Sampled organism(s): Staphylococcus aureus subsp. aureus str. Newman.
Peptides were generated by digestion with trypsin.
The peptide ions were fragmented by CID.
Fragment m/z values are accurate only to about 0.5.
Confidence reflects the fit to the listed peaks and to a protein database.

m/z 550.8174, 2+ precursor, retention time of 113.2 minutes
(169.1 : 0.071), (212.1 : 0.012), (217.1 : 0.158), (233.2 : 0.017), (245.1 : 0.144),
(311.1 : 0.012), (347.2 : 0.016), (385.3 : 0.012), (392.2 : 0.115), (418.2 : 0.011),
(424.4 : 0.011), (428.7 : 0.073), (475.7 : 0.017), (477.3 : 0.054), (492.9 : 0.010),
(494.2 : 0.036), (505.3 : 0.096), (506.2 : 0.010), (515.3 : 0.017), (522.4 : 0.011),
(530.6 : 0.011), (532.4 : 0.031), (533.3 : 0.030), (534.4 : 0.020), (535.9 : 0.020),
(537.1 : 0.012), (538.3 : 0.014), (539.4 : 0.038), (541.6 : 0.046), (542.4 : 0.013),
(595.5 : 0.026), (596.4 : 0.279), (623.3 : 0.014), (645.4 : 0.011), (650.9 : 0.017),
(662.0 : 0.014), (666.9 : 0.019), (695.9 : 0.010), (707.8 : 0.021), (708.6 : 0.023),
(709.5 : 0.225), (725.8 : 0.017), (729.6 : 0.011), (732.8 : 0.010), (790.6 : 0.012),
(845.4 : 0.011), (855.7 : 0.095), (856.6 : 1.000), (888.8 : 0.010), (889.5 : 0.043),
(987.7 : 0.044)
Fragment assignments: a2+ 217.1; b2+ 245.1; b3+ 392.2; y8++ 428.7; a4+ 477.3; y9++ 494.2; b4+ 505.3; b4+ isotope 506.2; y5+ 539.4; y6+ 596.4; y7+ 709.5; y8+ 856.6; b8+ 889.5; y9+ 987.7
Proposed sequence: IMFIGDIVGK[Label:13C(6)15N(2)]
Conf.: 99%
Modified residues: a heavy SILAC label on K10 | Mass error: +1.0 ppm | Explained intensity: 76% | Bonds covered: 6 of 9 | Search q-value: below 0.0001 | Source protein: Uncharacterized protein (NWMN_1197, A0A0H3K7U2) | Organism: Staphylococcus aureus | Observed mass: 1099.620 Da | Order not shown by the fragments: D6-V8, G9-K10